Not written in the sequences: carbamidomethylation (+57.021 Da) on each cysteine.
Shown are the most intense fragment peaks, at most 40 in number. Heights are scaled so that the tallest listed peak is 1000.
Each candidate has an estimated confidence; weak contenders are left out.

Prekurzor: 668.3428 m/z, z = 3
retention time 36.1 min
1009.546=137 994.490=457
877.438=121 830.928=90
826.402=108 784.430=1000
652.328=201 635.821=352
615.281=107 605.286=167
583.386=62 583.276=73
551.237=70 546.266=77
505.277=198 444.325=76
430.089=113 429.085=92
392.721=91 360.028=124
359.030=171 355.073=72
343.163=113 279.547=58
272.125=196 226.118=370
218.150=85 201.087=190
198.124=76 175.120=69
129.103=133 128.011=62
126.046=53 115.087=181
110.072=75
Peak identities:
- y1, 175.120
- y7, 784.430
- y7(2+), 392.721
- y9, 1009.546
- y9(2+), 505.277
- b2, 201.087
- b3, 272.125
- b4, 343.163
- b8, 826.402
- b10, 994.490
- b11(2+), 546.266
- b16(2+), 830.928
- PQ-CO internal, 198.124
- PQ internal, 226.118
- PKEEPA internal, 652.328
Call: AEAAPKEEPAPQPESKPAR [99%]
Error: -2.7 ppm; Backbone bonds with an ion: 9 of 18; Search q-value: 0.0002; Precursor neutral mass: 2002.007 Da; Stretches of unproven order: A1-E2, P5-E8, P9-A10, P13-K16, P17-A18

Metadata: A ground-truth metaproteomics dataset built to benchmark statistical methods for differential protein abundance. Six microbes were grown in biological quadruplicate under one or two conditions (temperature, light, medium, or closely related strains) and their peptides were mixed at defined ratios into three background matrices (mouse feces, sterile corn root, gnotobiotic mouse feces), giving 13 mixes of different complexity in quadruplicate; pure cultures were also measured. Digestion was done with trypsin. Run on Orbitrap Exploris 480, fragmented with HCD.